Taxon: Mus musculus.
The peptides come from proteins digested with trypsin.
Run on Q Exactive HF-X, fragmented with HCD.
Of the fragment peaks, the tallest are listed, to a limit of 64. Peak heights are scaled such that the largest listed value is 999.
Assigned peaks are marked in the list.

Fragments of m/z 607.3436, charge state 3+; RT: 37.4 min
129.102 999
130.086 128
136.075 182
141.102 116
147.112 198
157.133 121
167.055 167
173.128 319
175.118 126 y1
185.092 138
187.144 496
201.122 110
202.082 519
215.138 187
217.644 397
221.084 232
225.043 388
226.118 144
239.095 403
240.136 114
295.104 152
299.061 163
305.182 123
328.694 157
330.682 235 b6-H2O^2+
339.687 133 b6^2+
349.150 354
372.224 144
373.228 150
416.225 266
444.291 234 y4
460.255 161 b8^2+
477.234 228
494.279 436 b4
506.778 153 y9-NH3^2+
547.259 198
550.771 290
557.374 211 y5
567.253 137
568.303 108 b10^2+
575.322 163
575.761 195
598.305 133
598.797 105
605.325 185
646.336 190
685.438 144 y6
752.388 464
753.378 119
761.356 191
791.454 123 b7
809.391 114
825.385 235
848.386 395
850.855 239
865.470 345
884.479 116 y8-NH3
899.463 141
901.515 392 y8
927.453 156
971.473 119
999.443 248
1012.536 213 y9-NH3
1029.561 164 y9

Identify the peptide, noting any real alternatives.
IRSHPSLQSEQIGIVR
Reliability: 0.99
Looks chimeric with: SNFLFKGDGTK (2+, m/z 607.31): 147.112 = y1, 202.082 = b2, 305.182 = y3, 349.150 = b3, 605.325 = y6, 752.388 = y7, 865.470 = y8